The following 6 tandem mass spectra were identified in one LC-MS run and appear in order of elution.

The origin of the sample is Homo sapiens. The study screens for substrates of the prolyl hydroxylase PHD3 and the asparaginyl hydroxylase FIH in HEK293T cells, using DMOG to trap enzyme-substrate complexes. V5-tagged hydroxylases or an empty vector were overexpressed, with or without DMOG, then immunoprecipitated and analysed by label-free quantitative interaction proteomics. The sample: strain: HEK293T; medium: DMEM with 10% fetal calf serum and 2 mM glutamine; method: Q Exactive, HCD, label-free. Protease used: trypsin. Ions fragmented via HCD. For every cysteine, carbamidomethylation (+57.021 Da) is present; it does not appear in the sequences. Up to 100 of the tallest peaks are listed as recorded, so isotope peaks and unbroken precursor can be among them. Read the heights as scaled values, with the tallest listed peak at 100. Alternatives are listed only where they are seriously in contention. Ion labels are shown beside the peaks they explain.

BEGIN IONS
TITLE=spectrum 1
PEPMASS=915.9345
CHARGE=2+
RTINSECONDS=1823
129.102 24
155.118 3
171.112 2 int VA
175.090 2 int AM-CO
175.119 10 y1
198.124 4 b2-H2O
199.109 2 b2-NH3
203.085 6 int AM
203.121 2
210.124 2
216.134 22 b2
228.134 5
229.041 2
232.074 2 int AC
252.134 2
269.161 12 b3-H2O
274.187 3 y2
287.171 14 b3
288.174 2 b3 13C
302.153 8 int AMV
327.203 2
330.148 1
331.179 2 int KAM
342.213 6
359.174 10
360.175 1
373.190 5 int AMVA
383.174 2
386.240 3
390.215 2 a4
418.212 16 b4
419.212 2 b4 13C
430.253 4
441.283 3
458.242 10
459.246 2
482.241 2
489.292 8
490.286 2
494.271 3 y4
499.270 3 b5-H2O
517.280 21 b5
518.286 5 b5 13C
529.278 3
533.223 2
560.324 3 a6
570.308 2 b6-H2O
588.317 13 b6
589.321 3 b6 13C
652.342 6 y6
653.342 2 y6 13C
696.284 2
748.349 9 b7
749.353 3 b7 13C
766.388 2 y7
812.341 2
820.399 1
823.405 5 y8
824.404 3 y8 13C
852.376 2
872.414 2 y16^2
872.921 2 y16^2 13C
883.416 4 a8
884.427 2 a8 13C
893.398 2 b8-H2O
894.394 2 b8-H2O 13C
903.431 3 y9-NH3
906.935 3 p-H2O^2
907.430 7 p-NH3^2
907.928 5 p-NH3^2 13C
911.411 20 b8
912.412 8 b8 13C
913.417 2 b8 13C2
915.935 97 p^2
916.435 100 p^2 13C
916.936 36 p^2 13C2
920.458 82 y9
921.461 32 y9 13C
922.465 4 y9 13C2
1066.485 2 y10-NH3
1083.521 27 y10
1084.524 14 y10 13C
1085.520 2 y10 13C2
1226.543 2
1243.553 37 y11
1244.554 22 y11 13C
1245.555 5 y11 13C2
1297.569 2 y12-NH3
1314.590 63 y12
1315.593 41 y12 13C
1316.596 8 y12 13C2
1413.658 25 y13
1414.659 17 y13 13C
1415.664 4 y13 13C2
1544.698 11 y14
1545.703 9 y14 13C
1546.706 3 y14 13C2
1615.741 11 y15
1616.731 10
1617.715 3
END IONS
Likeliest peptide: SKAMVACYPGNGTGYVR
Assignment confidence: very strong
Backbone bonds with an ion: 14 of 16
Protein's organism: Homo sapiens
Observed mass: 1829.854 Da

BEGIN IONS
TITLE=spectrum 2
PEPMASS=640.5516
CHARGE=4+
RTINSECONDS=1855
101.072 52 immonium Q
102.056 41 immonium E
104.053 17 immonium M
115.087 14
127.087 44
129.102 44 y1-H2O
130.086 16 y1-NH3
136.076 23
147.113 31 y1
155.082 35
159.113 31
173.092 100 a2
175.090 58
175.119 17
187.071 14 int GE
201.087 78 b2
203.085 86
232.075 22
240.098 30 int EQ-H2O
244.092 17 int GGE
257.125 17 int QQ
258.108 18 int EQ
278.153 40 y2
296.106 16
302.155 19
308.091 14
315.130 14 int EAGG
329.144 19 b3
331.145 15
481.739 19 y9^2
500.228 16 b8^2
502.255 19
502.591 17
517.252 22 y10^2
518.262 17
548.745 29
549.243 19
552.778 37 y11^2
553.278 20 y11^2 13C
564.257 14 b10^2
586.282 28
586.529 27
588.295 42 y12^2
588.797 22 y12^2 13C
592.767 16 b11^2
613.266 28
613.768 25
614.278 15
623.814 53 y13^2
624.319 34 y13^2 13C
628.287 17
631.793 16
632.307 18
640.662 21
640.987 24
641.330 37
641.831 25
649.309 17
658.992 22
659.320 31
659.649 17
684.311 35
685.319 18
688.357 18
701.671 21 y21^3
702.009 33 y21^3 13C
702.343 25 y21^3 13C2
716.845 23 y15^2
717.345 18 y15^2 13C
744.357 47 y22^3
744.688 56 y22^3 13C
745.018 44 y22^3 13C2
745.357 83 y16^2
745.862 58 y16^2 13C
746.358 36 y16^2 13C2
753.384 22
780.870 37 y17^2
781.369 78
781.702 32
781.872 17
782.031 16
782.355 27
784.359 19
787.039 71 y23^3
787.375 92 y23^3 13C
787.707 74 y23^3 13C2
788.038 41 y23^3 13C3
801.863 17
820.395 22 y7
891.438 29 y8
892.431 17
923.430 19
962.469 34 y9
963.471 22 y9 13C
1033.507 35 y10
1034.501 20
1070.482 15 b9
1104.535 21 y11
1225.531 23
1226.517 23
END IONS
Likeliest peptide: AEQQQREEAGGEAAAAAAAERGEMK
Assignment confidence: very strong
Backbone bonds with an ion: 16 of 24
Protein's organism: Homo sapiens
Observed mass: 2558.177 Da

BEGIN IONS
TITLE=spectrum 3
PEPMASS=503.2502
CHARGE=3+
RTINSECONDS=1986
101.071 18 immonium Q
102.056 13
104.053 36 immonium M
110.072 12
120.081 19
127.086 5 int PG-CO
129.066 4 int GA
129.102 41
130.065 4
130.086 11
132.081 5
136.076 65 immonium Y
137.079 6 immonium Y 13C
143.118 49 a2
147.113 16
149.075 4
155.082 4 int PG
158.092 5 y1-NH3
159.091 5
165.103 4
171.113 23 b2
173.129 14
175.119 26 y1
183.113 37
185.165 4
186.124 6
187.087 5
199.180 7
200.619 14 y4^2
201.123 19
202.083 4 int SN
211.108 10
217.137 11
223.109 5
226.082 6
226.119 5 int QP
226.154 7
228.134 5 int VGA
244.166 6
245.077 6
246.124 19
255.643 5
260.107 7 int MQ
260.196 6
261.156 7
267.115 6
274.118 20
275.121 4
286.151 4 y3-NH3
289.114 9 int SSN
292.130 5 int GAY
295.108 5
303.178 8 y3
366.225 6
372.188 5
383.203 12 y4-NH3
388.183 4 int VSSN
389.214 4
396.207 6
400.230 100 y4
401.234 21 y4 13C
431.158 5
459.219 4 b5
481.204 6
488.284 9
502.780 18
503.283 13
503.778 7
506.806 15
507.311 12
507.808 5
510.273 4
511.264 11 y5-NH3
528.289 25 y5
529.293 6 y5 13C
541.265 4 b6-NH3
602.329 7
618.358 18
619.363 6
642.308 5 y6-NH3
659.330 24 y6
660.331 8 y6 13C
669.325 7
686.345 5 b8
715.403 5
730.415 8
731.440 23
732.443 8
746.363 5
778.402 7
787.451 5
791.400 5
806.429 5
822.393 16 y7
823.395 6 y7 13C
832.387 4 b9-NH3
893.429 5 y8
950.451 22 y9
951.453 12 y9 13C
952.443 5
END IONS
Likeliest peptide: AVSSNVGAYMQPGAR
Assignment confidence: very strong
Backbone bonds with an ion: 10 of 14
Protein's organism: Homo sapiens
Observed mass: 1506.729 Da

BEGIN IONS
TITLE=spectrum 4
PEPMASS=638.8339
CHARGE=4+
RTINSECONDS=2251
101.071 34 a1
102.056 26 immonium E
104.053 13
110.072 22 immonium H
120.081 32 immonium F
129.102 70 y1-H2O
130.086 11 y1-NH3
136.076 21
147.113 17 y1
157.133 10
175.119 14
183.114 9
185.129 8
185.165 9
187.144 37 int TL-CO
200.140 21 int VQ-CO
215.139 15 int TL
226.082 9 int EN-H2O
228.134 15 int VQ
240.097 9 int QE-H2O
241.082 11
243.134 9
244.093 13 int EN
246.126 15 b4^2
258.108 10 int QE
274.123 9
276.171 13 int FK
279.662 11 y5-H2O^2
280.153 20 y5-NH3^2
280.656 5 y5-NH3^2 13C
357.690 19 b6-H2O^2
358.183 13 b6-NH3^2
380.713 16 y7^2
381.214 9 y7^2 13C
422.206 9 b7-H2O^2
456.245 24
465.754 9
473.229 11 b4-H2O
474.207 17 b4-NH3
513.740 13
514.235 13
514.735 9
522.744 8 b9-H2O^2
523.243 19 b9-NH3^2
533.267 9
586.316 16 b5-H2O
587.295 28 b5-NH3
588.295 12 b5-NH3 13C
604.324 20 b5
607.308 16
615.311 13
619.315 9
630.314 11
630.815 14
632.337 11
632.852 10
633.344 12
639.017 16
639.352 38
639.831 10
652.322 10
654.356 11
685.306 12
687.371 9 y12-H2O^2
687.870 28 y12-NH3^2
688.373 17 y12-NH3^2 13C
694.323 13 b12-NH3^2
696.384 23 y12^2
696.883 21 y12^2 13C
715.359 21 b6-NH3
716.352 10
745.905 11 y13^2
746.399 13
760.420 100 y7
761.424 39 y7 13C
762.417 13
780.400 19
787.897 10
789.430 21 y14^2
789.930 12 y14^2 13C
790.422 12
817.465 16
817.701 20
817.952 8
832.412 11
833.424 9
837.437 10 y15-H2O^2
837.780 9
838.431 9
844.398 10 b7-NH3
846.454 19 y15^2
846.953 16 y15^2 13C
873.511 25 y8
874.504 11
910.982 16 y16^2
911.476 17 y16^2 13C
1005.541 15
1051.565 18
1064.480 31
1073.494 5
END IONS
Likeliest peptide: QPHQIQENSVQDFKIPSNTTLK
Assignment confidence: very strong
Backbone bonds with an ion: 10 of 21
Protein's organism: Homo sapiens
Observed mass: 2551.306 Da

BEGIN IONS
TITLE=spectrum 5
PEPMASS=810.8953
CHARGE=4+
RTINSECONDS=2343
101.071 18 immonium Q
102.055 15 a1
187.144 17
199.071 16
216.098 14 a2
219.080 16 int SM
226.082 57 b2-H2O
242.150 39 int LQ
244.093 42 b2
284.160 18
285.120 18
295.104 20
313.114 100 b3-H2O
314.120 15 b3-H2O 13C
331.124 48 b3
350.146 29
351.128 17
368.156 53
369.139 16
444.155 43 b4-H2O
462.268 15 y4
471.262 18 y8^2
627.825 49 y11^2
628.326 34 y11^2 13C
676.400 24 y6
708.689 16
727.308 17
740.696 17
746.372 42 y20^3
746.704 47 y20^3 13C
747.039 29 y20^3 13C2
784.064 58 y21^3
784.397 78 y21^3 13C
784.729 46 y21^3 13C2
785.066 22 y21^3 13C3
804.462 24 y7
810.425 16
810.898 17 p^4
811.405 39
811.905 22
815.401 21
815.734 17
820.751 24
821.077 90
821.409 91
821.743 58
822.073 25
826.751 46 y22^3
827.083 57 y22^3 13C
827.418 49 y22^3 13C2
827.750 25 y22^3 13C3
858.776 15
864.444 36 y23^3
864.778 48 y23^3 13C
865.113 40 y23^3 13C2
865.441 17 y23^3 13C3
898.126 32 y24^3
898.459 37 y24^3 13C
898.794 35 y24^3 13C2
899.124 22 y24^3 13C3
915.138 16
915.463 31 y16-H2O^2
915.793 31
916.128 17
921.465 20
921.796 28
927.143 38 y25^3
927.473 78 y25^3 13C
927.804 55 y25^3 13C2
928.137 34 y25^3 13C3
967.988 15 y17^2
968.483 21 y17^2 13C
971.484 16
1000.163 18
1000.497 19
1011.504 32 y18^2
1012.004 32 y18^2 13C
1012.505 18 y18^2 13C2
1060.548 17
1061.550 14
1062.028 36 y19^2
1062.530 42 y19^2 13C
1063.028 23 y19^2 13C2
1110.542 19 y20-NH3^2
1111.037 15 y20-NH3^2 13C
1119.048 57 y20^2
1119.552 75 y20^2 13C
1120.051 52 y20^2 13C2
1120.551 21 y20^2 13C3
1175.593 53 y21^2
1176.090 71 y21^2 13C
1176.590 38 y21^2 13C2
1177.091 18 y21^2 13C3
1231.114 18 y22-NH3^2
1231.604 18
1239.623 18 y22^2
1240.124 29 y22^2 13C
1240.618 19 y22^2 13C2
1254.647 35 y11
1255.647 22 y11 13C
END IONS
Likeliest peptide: ENSMSTLQLNTSSTNHQLPSEHQTILSSR
Assignment confidence: very strong
Backbone bonds with an ion: 16 of 28
Protein's organism: Homo sapiens
Observed mass: 3239.552 Da

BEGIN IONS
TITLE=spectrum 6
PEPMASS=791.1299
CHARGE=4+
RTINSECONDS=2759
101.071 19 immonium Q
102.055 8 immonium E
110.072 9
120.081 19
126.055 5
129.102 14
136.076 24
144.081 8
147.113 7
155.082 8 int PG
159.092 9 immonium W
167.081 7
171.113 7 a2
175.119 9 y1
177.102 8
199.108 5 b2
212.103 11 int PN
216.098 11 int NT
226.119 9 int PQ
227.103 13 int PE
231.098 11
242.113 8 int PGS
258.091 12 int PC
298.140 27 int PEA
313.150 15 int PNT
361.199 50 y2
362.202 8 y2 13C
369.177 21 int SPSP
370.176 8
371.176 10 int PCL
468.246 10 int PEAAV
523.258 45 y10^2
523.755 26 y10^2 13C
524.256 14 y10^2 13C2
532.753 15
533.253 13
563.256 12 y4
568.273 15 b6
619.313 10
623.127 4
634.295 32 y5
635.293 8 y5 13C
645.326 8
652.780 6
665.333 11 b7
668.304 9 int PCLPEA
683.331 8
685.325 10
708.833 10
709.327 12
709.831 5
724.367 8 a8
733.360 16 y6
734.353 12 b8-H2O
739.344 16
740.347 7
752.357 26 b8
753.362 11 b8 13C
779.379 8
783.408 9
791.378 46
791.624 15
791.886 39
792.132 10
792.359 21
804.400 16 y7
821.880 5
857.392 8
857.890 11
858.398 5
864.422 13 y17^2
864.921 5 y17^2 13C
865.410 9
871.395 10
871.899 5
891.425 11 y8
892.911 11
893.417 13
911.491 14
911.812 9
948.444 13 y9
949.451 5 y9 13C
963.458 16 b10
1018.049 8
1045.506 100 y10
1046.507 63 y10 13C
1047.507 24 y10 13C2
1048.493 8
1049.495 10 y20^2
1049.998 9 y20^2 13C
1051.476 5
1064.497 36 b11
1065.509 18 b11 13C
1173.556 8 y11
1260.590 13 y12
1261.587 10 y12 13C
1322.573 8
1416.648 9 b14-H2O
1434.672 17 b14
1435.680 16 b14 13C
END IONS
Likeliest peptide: TPQPGSPSPNTPCLPEAAVSQPGSAVASDWR
Assignment confidence: very strong
Backbone bonds with an ion: 18 of 30
Protein's organism: Homo sapiens
Observed mass: 3160.490 Da